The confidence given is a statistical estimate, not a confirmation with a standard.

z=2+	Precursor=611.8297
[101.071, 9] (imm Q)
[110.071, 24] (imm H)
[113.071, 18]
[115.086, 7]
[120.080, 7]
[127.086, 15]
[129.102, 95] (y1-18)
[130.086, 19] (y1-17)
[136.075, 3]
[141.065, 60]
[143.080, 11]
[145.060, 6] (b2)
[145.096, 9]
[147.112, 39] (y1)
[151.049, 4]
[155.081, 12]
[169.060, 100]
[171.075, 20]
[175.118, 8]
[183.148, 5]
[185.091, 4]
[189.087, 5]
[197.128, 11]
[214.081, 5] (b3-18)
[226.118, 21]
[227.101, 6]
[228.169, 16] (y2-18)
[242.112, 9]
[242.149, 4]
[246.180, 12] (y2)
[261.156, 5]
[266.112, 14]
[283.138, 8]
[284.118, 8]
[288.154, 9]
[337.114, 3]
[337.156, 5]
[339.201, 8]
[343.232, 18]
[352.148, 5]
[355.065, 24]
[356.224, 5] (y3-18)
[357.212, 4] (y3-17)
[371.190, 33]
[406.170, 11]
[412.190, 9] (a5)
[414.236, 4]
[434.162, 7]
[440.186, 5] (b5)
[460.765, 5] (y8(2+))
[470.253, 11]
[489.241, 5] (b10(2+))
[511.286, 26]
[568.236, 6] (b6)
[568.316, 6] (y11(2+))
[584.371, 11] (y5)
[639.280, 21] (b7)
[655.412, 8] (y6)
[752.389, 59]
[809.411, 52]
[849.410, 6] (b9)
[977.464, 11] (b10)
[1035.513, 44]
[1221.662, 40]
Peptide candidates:
1) SGSAHQAPLQVK 99%
PTMs: none; Monoisotopic mass: 1221.6466 Da; Error: -1.4 ppm; Share of listed intensity explained: 31%; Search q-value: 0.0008; Precursor neutral mass: 1221.645 Da

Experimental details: Enzyme: trypsin. The mass spectrometer used for acquisition was Q Exactive. Charge deconvolution was applied to those fragments whose charge was readable.